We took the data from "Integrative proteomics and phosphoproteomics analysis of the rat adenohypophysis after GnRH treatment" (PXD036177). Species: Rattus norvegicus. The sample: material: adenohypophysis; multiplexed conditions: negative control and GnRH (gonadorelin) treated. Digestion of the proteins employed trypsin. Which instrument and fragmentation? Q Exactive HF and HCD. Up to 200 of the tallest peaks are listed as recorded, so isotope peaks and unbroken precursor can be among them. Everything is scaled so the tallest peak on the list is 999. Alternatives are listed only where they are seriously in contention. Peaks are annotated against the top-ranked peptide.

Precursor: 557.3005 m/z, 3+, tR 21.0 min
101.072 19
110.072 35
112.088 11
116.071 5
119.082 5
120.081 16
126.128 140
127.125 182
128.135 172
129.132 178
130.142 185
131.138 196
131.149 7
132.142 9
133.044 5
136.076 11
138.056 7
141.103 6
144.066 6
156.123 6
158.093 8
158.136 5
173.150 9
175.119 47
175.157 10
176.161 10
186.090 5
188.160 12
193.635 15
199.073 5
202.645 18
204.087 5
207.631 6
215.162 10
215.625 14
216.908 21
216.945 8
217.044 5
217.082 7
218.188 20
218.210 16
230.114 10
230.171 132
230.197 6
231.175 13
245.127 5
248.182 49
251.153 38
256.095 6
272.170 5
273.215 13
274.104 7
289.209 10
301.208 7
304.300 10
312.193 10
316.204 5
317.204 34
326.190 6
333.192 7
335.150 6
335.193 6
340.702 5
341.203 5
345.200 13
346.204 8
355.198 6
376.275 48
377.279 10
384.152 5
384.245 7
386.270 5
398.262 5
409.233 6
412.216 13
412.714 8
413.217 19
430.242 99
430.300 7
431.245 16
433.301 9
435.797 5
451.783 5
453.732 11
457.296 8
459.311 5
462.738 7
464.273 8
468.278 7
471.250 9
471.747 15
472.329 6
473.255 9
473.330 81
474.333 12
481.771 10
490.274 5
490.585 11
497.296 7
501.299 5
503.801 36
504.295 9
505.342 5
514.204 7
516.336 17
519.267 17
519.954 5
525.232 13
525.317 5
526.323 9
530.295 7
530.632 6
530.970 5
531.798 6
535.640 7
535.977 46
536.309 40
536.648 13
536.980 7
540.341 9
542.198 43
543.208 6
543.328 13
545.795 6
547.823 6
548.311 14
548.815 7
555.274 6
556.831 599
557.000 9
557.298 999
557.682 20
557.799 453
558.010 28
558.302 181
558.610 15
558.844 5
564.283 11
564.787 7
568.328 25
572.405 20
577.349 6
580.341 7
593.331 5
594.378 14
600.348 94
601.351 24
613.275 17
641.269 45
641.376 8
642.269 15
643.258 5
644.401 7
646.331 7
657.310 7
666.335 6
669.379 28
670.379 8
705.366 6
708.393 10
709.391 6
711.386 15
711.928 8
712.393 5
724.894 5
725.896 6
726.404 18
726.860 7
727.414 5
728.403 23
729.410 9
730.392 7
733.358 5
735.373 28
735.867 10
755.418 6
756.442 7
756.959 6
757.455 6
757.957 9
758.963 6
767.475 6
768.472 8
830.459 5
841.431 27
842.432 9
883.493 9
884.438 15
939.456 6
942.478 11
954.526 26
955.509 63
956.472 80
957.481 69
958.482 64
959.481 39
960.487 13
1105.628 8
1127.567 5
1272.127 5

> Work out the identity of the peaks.
175.119 [y1 +R], 333.192 [y3 +AS], 430.242 [y4 +P], 215.625 [y4++], 543.328 [y5 +L], 272.170 [y5++], 600.348 [y6 +G], 728.403 [y7 +Q], 317.204 [b1 +[TMT6plex]-S], 568.328 [b4 +PPG], 669.379 [b5 +T], 726.404 [b6 +G], 841.431 [b7 +D], 942.478 [b8 +T], 1127.567 [b10 +QG], 158.093 [y1-NH3], 245.127 [y2-NH3], 413.217 [y4-NH3], 525.317 [y5-H2O], 711.386 [y7-NH3], 708.393 [b6-H2O], 289.209 [a1], 540.341 [a4], 557.298 [prec+++], 256.095 [internal-TGD-H2O], 274.104 [internal-TGD], 525.232 [internal-PPGTGD], 101.072 [imm(Q)], 112.088 [imm(R-NH3)], 230.171 [whole tag], 126.128 [reporter], 127.125 [reporter], 128.135 [reporter], 129.132 [reporter], 130.142 [reporter], 131.138 [reporter], 131.149 [reporter], 132.142 [reporter M+1], 231.175 [whole tag M+1], 431.245 [y4 M+1], 601.351 [y6 M+1], 670.379 [b5 M+1], 709.391 [b6-H2O M+1], 712.393 [y7-NH3 M+1], 727.414 [b6 M+1], 729.410 [y7 M+1], 842.432 [b7 M+1]

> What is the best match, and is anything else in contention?
[TMT6plex]-SPPGTGDTQGLPASR
Match confidence: 90%